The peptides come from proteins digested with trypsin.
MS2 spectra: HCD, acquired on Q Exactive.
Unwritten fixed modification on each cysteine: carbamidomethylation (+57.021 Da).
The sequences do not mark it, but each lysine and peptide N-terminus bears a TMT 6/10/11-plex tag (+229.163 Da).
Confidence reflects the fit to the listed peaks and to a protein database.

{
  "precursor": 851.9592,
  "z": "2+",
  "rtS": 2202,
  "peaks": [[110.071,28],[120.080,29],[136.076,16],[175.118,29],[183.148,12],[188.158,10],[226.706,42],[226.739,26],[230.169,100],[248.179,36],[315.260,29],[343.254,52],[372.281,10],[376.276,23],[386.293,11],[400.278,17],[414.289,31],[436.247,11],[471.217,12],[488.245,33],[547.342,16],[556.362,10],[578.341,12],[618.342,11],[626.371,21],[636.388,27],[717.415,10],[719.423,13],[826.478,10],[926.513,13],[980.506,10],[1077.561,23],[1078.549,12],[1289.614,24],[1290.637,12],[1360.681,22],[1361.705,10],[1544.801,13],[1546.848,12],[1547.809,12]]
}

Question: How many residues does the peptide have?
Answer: Residue count: 13.

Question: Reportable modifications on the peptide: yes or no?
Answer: None.

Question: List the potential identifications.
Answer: {"LAPDISFIEPSER": 0.99}

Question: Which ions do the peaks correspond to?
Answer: 175.118 = y1 | 488.245 = y4 | 1077.561 = y9 | 1289.614 = y11 | 1360.681 = y12 | 343.254 = b1 | 414.289 = b2 | 626.371 = b4 | 826.478 = b6 | 471.217 = y4-NH3 | 315.260 = a1 | 386.293 = a2 | 120.080 = imm. F | 230.169 = whole tag | 1078.549 = y9 M+1 | 1290.637 = y11 M+1 | 1361.705 = y12 M+1